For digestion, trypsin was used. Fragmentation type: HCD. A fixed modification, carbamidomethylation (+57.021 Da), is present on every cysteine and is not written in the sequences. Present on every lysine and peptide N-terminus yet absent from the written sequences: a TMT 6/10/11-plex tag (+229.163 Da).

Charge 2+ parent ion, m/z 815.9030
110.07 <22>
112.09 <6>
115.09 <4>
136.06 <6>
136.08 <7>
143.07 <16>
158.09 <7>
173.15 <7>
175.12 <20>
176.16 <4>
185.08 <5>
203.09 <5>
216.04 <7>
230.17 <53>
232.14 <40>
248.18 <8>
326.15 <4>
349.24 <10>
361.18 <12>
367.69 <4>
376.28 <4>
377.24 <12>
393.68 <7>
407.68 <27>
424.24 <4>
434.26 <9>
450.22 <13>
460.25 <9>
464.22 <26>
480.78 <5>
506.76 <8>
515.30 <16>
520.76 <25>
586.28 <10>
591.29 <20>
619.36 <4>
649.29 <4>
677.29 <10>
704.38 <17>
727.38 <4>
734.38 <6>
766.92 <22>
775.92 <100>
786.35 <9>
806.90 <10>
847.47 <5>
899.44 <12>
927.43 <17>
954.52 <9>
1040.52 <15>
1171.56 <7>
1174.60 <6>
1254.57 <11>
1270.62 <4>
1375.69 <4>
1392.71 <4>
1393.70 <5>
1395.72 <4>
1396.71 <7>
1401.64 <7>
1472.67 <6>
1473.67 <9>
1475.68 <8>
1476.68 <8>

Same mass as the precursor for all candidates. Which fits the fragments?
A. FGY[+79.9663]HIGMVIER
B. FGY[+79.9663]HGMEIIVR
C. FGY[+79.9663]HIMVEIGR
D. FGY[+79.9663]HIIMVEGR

Best fit: D
How many b and y ions does each candidate match? 9 for A, 6 for B, 10 for C and 18 for D.

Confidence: 99%
Labelled peaks: 230.17 (tag ion); 232.14 (y_2); 464.22 (b_5++); 520.76 (b_6++); 110.07 (H immonium); 766.92 (precursor-H3PO4++); 175.12 (y_1); 591.29 (y_5); 927.43 (b_5); 704.38 (y_6); 1040.52 (b_6); 377.24 (b_1); 361.18 (y_3); 899.44 (a_5); 1254.57 (y_10); 586.28 (b_7++); 677.29 (b_3); 349.24 (a_1); 806.90 (precursor-H2O++); 434.26 (b_2); 954.52 (y_8); 460.25 (y_4); 216.04 (Y(ph) immonium); 1171.56 (b_7); 158.09 (y_1-NH3); 136.08 (Y immonium); 112.09 (R-NH3 immonium); 649.29 (a_3); 1270.62 (b_8)